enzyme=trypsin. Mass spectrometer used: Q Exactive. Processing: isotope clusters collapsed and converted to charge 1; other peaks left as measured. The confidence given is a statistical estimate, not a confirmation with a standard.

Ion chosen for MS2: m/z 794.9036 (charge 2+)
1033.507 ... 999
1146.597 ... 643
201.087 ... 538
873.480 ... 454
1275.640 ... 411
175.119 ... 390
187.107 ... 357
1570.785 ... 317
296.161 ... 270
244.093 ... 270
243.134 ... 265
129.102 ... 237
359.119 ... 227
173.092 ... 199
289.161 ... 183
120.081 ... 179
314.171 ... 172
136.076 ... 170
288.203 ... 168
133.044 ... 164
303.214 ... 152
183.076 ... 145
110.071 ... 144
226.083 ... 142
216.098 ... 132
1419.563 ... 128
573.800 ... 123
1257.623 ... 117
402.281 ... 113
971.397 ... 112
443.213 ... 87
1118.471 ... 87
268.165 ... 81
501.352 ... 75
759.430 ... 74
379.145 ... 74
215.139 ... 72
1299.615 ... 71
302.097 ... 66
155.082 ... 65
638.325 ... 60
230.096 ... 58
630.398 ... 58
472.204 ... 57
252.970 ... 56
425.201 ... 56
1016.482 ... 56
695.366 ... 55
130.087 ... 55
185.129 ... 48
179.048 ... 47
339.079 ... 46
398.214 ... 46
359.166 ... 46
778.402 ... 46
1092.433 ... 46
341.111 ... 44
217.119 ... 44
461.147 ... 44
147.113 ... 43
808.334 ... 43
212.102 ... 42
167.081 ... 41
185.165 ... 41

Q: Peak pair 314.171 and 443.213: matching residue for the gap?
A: The match is glutamate (E): gap 129.042, residue mass 129.043.

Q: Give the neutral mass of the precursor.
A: Neutral mass: 1587.793 Da; formula: (m/z − 1.00728) × 2.

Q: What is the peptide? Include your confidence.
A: EALELC(cam)NEEVVKR, 0.99

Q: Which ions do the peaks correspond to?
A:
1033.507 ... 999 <y8>
1146.597 ... 643 <y9>
201.087 ... 538 <b2>
873.480 ... 454 <y7>
1275.640 ... 411 <y10>
175.119 ... 390 <y1>
187.107 ... 357 <unknown>
1570.785 ... 317 <unknown>
296.161 ... 270 <b3-H2O>
244.093 ... 270 <int(NE)>
243.134 ... 265 <int(LE)>
129.102 ... 237 <unknown>
359.119 ... 227 <unknown>
173.092 ... 199 <a2>
289.161 ... 183 <unknown>
120.081 ... 179 <unknown>
314.171 ... 172 <b3>
136.076 ... 170 <unknown>
288.203 ... 168 <unknown>
133.044 ... 164 <immonium C(cam)>
303.214 ... 152 <y2>
183.076 ... 145 <b2-H2O>
110.071 ... 144 <unknown>
226.083 ... 142 <int(NE-H2O)>
216.098 ... 132 <int(NE-CO)>
1419.563 ... 128 <unknown>
573.800 ... 123 <y9²⁺>
1257.623 ... 117 <y10-H2O>
402.281 ... 113 <y3>
971.397 ... 112 <unknown>
443.213 ... 87 <b4>
1118.471 ... 87 <unknown>
268.165 ... 81 <unknown>
501.352 ... 75 <y4>
759.430 ... 74 <y6>
379.145 ... 74 <unknown>
215.139 ... 72 <int(LE-CO)>
1299.615 ... 71 <unknown>
302.097 ... 66 <unknown>
155.082 ... 65 <unknown>
638.325 ... 60 <y10²⁺>
230.096 ... 58 <unknown>
630.398 ... 58 <y5>
472.204 ... 57 <int(NEEV)>
252.970 ... 56 <unknown>
425.201 ... 56 <b4-H2O>
1016.482 ... 56 <y8-NH3>
695.366 ... 55 <unknown>
130.087 ... 55 <unknown>
185.129 ... 48 <int(AL)>
179.048 ... 47 <unknown>
339.079 ... 46 <unknown>
398.214 ... 46 <unknown>
359.166 ... 46 <unknown>
778.402 ... 46 <unknown>
1092.433 ... 46 <unknown>
341.111 ... 44 <unknown>
217.119 ... 44 <unknown>
461.147 ... 44 <unknown>
147.113 ... 43 <unknown>
808.334 ... 43 <unknown>
212.102 ... 42 <unknown>
167.081 ... 41 <unknown>
185.165 ... 41 <unknown>

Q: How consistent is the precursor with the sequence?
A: The error is 0.0 ppm, given a calculated m/z of 794.9036.

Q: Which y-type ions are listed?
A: y1, y2, y3, y4, y5, y6, y7, y8, y9 and y10.

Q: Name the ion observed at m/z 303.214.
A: Ion: y2. m/z: 303.214. Corresponds to the last 2 residues (KR), charge 1+.

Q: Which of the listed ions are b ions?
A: b2, b3 and b4.